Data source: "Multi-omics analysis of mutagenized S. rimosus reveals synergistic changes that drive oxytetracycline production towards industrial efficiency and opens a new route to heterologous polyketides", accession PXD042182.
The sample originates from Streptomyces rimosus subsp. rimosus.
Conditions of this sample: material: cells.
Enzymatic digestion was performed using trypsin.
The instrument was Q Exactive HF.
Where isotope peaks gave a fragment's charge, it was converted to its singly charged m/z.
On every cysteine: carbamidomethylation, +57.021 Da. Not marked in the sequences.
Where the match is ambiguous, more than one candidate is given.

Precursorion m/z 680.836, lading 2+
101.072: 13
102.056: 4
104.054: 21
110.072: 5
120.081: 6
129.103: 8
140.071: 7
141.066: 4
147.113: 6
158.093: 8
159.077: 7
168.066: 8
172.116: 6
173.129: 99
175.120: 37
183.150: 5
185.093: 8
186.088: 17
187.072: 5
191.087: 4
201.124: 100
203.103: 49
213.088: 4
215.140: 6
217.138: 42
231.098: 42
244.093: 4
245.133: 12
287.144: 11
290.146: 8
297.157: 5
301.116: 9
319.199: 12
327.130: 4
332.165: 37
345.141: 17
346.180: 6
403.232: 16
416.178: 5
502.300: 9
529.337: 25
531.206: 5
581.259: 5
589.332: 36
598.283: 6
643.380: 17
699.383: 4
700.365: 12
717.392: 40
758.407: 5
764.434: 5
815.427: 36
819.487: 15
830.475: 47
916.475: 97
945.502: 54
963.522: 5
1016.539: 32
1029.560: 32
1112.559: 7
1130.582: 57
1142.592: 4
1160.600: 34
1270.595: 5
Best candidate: TENADLQSVLDR
Posterior probability: 99%
Close rivals: none
Mods: none; Formula: C55H93N17O23; Matched intensity: 41%; Bond coverage: 10 of 11; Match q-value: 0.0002; Protein match: Cyclic dehypoxanthine futalosine synthase (mqnE2, A0ABY3Z4A0); Protein positions: 2-13; Observed mass: 1359.657 Da
Ions assigned: 175.120 y1, 290.146 y2, 403.232 y3, 502.300 y4, 589.332 y5, 717.392 y6, 830.475 y7, 945.502 y8, 1016.539 y9, 1130.582 y10, 231.098 b2, 345.141 b3, 416.178 b4, 531.206 b5, 158.093 y1-NH3, 699.383 y6-H2O, 700.365 y6-NH3, 213.088 b2-H2O, 327.130 b3-H2O, 203.103 a2, 301.116 internal NAD, 101.072 imm. Q, 102.056 imm. E